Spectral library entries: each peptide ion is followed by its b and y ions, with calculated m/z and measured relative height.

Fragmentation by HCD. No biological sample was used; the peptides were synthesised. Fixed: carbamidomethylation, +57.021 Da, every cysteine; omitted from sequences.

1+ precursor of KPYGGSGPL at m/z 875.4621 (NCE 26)
226.1550	12	b2
229.1547	12	y2
389.2183	31	b3
446.2398	25	b4
487.2511	18	y6
503.2613	23	b5
590.2933	49	b6
647.3148	79	b7
650.3144	65	y7
744.3675	17	b8
747.3672	100	y8

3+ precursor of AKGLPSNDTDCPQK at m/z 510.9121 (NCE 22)
147.1128	22	y1
186.6157	1	y3++
200.1394	14	b2
234.1525	5	b5++
257.1608	1	b3
266.6310	5	y4++
275.1714	2	y2
277.6685	4	b6++
324.1445	8	y5++
334.6899	12	b7++
370.2449	71	b4
372.2242	35	y3
374.6683	22	y6++
392.2034	22	b8++
432.1818	12	y7++
442.7273	34	b9++
467.2976	7	b5
489.2033	16	y8++
500.2407	7	b10++
532.2548	34	y4
532.7193	3	y9++
554.3297	20	b6
580.2560	8	b11++
581.2457	100	y10++
628.7824	4	b12++
637.7877	3	y11++
647.2817	94	y5
666.2985	4	y12++
668.3726	14	b7
692.8117	13	b13++
748.3294	63	y6
783.3995	23	b8
863.3564	39	y7
884.4472	3	b9
977.3993	7	y8
999.4742	3	b10
1064.4313	3	y9
1159.5048	5	b11

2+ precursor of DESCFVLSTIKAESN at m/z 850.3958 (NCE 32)
133.0608	44	y1
220.0928	65	y2
245.0768	100	b2
332.1089	37	b3
349.1354	23	y3
420.1725	8	y4
492.1395	26	b4
548.2675	96	y5
639.2079	29	b5
661.3515	36	y6
738.2763	25	b6
762.3992	33	y7
849.4312	76	y8
851.3604	11	b7
938.3924	3	b8
962.5153	71	y9
1061.5837	27	y10
1208.6521	16	y11
1351.6562	3	b12
1368.6827	2	y12